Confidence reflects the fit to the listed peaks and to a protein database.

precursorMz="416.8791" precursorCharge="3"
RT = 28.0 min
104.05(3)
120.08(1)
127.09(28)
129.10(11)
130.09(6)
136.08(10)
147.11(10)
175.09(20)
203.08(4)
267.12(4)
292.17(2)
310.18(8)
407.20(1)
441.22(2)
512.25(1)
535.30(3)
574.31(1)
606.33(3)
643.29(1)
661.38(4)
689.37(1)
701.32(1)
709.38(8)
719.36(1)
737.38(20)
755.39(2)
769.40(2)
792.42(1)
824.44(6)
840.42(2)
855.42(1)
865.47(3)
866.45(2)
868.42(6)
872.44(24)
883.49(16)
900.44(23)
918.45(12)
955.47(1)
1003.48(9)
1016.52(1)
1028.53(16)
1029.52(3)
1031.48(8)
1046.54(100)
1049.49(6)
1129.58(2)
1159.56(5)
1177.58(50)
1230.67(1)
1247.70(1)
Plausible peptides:
  AMYSRKAMYK (confidence 0.99)
Modified residues: none | Elemental formula: C55H89N15O14S2 | Precursor error: -0.0 ppm | Matched intensity: 65% | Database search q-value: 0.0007 | Organism: Homo sapiens | Stretches of unproven order: S4-K6
Fragment matches: 1046.54 = y8, 1177.58 = y9, 737.38 = b6, 175.09 = a2, 883.49 = y7, 1028.53 = y8-H2O, 129.10 = y1-H2O, 136.08 = imm. Y, 147.11 = y1, 310.18 = y2, 709.38 = a6, 130.09 = y1-NH3, 203.08 = b2, 104.05 = imm. M, 1029.52 = y8-NH3, 865.47 = y7-H2O, 535.30 = internal YSRK, 866.45 = y7-NH3, 441.22 = y3, 292.17 = y2-H2O, 512.25 = y4, 407.20 = internal YSR, 719.36 = b6-H2O

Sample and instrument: The sample under study is from Homo sapiens. Protease treatment was omitted before the peptides were measured. The instrument was Orbitrap Fusion Lumos.